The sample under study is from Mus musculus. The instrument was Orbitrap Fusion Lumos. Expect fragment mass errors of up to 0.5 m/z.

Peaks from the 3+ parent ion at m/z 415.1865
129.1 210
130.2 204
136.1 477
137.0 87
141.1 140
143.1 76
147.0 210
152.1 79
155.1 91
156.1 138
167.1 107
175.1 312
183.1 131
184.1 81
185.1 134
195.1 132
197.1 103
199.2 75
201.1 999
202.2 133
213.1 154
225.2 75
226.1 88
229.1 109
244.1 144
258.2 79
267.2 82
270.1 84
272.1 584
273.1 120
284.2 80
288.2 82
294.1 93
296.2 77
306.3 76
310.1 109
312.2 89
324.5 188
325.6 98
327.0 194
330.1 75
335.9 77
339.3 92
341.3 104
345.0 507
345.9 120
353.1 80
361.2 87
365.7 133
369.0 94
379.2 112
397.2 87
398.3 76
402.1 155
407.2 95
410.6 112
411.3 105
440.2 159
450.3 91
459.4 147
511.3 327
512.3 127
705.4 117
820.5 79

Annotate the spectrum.
y(1)+ +R (175.1); y(2)+ +P (272.1); y(7)++ (402.1); b(2)+ +DL (229.1); y(3)-H3PO4+ (341.3); y(4)-H3PO4+ (440.2); y(5)-H3PO4+ (511.3); y(5)-H2O++ (296.2); y(7)-H3PO4+ (705.4); y(8)-H3PO4+ (820.5); b(7)-H2O++ (345.0); a(2)+ (201.1); y(5)-H3PO4+ isotope (512.3)

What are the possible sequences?
1) DLPDGHAVS[+79.9663]PR (99%)

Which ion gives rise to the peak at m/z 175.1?
Peak at m/z 175.1, assigned y(1)+: the last residue (R), charge 1+.

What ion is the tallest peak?
The peak at m/z 201.1 comes from a(2)+, that is, the first 2 residues (DL), charge 1+, minus CO.

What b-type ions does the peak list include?
b2.

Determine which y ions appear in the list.
y1, y2 and y7.